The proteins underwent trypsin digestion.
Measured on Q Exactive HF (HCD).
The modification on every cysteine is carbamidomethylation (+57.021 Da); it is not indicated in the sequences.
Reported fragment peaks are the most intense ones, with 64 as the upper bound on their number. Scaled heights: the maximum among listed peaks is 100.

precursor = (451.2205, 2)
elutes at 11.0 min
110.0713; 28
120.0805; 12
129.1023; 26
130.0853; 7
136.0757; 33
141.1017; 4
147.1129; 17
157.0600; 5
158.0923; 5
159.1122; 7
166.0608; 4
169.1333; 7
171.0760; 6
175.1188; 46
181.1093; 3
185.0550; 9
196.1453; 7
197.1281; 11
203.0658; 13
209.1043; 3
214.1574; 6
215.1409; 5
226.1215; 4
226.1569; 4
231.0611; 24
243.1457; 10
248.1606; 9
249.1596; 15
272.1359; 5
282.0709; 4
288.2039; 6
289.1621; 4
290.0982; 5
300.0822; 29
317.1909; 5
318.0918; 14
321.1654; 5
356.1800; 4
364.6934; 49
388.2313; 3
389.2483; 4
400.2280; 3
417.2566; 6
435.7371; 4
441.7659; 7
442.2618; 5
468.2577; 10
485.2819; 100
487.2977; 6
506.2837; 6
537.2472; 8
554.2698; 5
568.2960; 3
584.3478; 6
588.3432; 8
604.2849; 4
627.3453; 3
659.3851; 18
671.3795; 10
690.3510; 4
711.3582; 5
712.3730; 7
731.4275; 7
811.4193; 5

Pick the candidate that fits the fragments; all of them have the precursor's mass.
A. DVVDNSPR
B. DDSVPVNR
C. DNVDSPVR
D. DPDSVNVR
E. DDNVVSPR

B fits best. Matches among the b and y ions: 1 for A, 9 for B, 1 for C, 3 for D and 3 for E.

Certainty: 0.99
Annotated peaks:
  158.0923 y1-NH3
  169.1333 int VP-CO
  175.1188 y1
  197.1281 int VP
  203.0658 a2
  231.0611 b2
  243.1457 y4(2+)
  272.1359 y2-NH3
  289.1621 y2
  290.0982 a3
  300.0822 b3-H2O
  318.0918 b3
  388.2313 y3
  468.2577 y4-NH3
  485.2819 y4
  584.3478 y5
  671.3795 y6